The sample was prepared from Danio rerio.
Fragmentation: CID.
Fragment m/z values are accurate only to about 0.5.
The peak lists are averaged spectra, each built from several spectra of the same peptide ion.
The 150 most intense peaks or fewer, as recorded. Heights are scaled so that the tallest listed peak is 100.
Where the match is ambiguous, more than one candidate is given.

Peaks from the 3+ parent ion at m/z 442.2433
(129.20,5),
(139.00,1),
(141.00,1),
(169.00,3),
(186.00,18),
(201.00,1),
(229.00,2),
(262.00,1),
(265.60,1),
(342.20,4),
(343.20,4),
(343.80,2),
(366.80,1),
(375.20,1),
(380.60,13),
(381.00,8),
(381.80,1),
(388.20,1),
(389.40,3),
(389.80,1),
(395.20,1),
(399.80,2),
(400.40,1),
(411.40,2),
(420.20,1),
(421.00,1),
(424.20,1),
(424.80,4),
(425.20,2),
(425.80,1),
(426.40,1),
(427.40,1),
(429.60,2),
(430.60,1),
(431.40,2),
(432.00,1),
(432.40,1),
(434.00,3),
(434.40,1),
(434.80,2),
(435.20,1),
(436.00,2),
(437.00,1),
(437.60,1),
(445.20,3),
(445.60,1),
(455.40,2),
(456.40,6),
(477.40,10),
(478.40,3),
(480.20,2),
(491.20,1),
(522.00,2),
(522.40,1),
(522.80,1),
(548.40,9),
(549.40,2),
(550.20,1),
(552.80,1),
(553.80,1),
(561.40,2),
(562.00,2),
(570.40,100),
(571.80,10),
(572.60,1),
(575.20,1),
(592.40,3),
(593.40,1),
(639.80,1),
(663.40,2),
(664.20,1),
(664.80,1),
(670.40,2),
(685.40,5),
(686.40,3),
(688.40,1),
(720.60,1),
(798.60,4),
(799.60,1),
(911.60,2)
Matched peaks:
y(5)	477.40
y(6)	548.40
y(7)	685.40
y(8)	798.60
y(8)++	399.80
y(9)	911.60
y(9)++	456.40
y(10)++	522.00
y(11)++	570.40
b(7)++	389.40
b(8)++	424.80
y(11)-H2O++	561.40
b(7)-H2O++ or y(11)+++	380.60
y(5) M+1	478.40
y(6) M+1	549.40
y(7) M+1	686.40
y(8) M+1	799.60
Candidates, best first: {"GKPMIIHAGGTSR": 0.99}
Chemical formula: C56H97N19O16S
Calculated monoisotopic mass: 1323.7081 Da
Explained intensity: 57%
Residues the ladder does not order: G1-K2, G9-R13